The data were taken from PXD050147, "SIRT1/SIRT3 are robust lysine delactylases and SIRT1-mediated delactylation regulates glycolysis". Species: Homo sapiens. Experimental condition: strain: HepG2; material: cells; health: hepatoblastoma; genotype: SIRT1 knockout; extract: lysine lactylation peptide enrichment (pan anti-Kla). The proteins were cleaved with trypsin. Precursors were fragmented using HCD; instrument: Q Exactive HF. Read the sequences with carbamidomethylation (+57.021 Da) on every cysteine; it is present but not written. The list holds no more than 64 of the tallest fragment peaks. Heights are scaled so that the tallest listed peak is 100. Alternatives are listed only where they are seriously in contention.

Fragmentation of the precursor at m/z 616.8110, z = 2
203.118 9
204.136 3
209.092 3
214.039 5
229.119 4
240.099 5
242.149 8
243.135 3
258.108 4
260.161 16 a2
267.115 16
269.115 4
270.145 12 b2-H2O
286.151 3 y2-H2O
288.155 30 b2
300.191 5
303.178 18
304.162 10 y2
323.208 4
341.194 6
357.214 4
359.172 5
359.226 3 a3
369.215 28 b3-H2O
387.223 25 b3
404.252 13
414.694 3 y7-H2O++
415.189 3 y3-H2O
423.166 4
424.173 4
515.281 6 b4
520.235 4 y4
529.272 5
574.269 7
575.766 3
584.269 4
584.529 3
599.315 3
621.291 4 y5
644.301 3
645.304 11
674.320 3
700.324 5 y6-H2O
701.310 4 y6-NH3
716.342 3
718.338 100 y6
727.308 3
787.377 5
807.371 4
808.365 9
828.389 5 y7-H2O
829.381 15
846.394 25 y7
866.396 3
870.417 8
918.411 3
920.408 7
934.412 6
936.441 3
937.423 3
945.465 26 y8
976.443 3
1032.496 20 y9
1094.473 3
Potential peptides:
#1 K(+72.02)SVQPTSEER, 0.75
#2 something unlisted, 0.25
Precursor neutral mass: 1231.607 Da